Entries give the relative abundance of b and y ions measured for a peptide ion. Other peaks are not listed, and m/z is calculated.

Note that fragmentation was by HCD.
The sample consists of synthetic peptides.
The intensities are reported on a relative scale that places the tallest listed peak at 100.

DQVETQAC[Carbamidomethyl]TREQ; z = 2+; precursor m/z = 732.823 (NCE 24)
147.076 <9> <y1>,
244.093 <100> <b2>,
276.119 <6> <y2>,
343.161 <45> <b3>,
432.220 <15> <y3>,
446.701 <1> <y7^2>,
472.204 <23> <b4>,
497.225 <4> <y8^2>,
533.268 <16> <y4>,
561.746 <2> <y9^2>,
573.251 <9> <b5>,
595.267 <2> <b10^2>,
611.280 <13> <y10^2>,
659.788 <4> <b11^2>,
675.309 <2> <y11^2>,
693.298 <28> <y5>,
701.310 <6> <b6>,
764.336 <36> <y6>,
772.347 <10> <b7>,
892.394 <20> <y7>,
932.378 <2> <b8>,
993.442 <36> <y8>,
1033.426 <2> <b9>,
1122.484 <36> <y9>,
1189.527 <7> <b10>,
1221.553 <16> <y10>,
1318.569 <5> <b11>

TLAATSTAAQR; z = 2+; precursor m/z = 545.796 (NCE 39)
175.119 <29> <y1>,
215.139 <80> <b2>,
286.176 <34> <b3>,
303.178 <5> <y2>,
374.215 <8> <y3>,
445.252 <13> <y4>,
546.299 <33> <y5>,
633.331 <41> <y6>,
734.379 <53> <y7>,
805.416 <50> <y8>,
876.453 <100> <y9>

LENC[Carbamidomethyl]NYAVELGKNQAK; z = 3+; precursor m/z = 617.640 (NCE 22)
147.113 <1> <y1>,
243.134 <25> <b2>,
357.177 <3> <b3>,
379.730 <1> <y7^2>,
444.251 <1> <y8^2>,
493.785 <2> <y9^2>,
529.304 <1> <y10^2>,
610.835 <2> <y11^2>,
645.368 <2> <y6>,
667.857 <6> <y12^2>,
747.872 <12> <y13^2>,
758.452 <1> <y7>,
804.894 <100> <y14^2>,
869.415 <19> <y15^2>,
887.495 <1> <y8>,
1093.462 <1> <b9>

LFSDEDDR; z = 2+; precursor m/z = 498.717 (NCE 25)
175.119 <3> <y1>,
261.160 <24> <b2>,
290.146 <7> <y2>,
348.192 <2> <b3>,
368.641 <1> <y6^2>,
405.173 <2> <y3>,
442.175 <5> <y7^2>,
463.219 <1> <b4>,
534.215 <7> <y4>,
649.242 <10> <y5>,
707.288 <1> <b6>,
736.274 <100> <y6>,
883.343 <17> <y7>

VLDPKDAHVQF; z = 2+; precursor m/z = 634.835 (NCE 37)
166.086 <100> <y1>,
213.160 <35> <b2>,
294.145 <23> <y2>,
328.187 <15> <b3>,
438.732 <18> <b8^2>,
471.246 <37> <y8^2>,
601.309 <17> <y5>,
739.398 <14> <b7>,
876.457 <27> <b8>,
941.484 <41> <y8>

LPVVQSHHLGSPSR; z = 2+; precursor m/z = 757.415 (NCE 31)
175.119 <32> <y1>,
211.144 <31> <b2>,
262.151 <23> <y2>,
359.204 <10> <y3>,
409.281 <9> <b4>,
503.257 <29> <y5>,
602.813 <39> <y11^2>,
616.341 <35> <y6>,
700.873 <100> <y13^2>,
890.459 <27> <y8>,
977.491 <52> <y9>,
1011.573 <14> <b9>,
1105.550 <53> <y10>,
1204.618 <26> <y11>,
1303.687 <9> <y12>

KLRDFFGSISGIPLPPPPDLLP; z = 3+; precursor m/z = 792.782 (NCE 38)
116.071 <100> <y1>,
229.155 <11> <y2>,
457.266 <1> <y4>,
476.256 <6> <b8^2>,
513.314 <3> <b4>,
532.798 <4> <b9^2>,
554.318 <6> <y5>,
576.314 <2> <b10^2>,
604.825 <14> <b11^2>,
651.371 <6> <y6>,
661.367 <25> <b12^2>,
709.893 <14> <b13^2>,
748.424 <6> <y7>,
766.435 <9> <b14^2>,
807.451 <4> <b6>,
814.962 <3> <b15^2>,
845.477 <5> <y8>,
863.488 <3> <b16^2>,
864.473 <3> <b7>,
951.505 <4> <b8>,
1064.589 <3> <b9>,
1208.642 <11> <b11>,
1321.726 <8> <b12>,
1418.779 <1> <b13>,
1531.863 <4> <b14>

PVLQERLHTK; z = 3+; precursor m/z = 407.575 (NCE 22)
147.113 <6> <y1>,
197.128 <14> <b2>,
248.160 <6> <y2>,
310.213 <1> <b3>,
327.706 <1> <y5^2>,
456.257 <5> <y7^2>,
487.283 <9> <b8^2>,
512.799 <100> <y8^2>,
537.806 <6> <b9^2>,
562.333 <51> <y9^2>,
567.314 <2> <b5>

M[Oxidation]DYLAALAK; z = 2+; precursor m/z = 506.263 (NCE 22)
147.113 <17> <y1>,
218.150 <40> <y2>,
263.070 <77> <b2>,
293.700 <1> <y6^2>,
331.234 <19> <y3>,
375.231 <4> <y7^2>,
402.271 <34> <y4>,
426.133 <74> <b3>,
473.308 <100> <y5>,
539.217 <15> <b4>,
586.392 <87> <y6>,
610.254 <8> <b5>,
681.291 <8> <b6>,
749.456 <63> <y7>,
794.375 <8> <b7>,
864.483 <23> <y8>